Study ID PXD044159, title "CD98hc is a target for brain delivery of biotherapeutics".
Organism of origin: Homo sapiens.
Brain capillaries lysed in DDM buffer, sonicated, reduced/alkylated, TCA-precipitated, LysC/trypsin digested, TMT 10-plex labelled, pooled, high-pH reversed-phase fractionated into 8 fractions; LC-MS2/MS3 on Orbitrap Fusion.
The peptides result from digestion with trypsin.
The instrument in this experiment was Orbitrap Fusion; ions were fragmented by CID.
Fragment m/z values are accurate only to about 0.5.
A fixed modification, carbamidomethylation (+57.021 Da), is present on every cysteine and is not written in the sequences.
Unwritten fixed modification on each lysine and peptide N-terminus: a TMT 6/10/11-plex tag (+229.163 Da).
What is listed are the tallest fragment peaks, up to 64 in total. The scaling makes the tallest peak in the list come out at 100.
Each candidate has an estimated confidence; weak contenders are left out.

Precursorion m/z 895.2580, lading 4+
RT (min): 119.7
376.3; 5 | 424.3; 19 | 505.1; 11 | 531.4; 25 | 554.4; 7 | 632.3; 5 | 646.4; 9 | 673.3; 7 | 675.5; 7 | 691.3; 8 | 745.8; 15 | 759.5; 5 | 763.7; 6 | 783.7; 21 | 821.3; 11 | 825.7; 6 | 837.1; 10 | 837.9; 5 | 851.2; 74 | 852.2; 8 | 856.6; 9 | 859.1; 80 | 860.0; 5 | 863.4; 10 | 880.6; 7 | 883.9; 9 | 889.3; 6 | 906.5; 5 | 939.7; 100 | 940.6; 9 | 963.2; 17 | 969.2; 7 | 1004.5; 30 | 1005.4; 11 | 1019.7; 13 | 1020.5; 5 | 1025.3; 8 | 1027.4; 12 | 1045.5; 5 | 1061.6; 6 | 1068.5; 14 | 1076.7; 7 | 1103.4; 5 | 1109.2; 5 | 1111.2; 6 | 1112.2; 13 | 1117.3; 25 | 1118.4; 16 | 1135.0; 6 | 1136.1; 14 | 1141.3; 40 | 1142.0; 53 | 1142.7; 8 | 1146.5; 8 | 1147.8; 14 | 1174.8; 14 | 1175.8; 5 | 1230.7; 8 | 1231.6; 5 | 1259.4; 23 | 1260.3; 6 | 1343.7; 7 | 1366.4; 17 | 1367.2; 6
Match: SQVETDDLILKPGVVHVIDVDRGEEK
How sure: high, 99%
Modifications: only the fixed ones
Monoisotopic mass: 3576.9972 Da
Error: +1.6 ppm
Explained intensity: 60%
Backbone bonds with an ion: 12 of 25
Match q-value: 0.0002
Precursor neutral mass: 3577.003 Da
Order taken from the database: S1-D6, P12-V15, H16-D19, V20-D21, G23-E24
Explained peaks: y15^2+ at 939.7, y19^3+ at 859.1, b11^2+ at 851.2, b7 at 1004.5, y7^2+ at 531.4, b8 at 1117.3, b19^2+ at 1259.4, y5^2+ at 424.3, b22^3+ or y22-18^3+ at 963.2, b21^2+ at 1366.4, b8 isotope at 1118.4, y16^3+ at 745.8, b17-18^2+ at 1136.1, y17^2+ at 1174.8, b15^2+ at 1027.4, y18^3+ at 821.3, b7 isotope at 1005.4, y2 at 505.1, b24^3+ at 1025.3, b9 at 1230.7, y4 at 691.3, b10 at 1343.7, b6 at 889.3, y7 at 1061.6, y1 at 376.3, b9 isotope at 1231.6